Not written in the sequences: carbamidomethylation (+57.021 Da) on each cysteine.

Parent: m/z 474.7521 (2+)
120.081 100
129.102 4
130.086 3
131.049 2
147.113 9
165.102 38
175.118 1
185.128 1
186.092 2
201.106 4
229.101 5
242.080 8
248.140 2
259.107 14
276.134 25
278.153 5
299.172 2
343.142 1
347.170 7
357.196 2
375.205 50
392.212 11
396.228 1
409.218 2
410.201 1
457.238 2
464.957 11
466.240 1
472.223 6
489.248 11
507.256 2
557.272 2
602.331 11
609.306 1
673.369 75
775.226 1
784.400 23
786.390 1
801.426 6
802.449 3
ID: FQALNPMK [confident]
PTMs: none
Molecular formula: C43H69N11O11S
Calculated monoisotopic mass: 947.4899 Da
Mass error: -0.2 ppm
Bond coverage: 7 of 7
Protein match: Maleylacetoacetate isomerase (GSTZ1, O43708)
Residues: 50-57
Measured neutral mass: 947.490 Da
Residues whose order the peaks leave open: none
Annotated peaks:
120.081: imm F
129.102: y1-H2O
130.086: y1-NH3
147.113: y1
185.128: internal AL
201.106: internal PM-CO
229.101: internal PM
248.140: a2
259.107: b2-NH3
276.134: b2
278.153: y2
299.172: internal ALN
343.142: internal NPM
347.170: b3
357.196: y3-H2O
375.205: y3
466.240: precursor-NH3(2+)
472.223: y4-NH3
489.248: y4
557.272: b5-NH3
602.331: y5
673.369: y6
784.400: y7-NH3
801.426: y7

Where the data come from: Sample source (organism): Homo sapiens. The fragmentation method was HCD.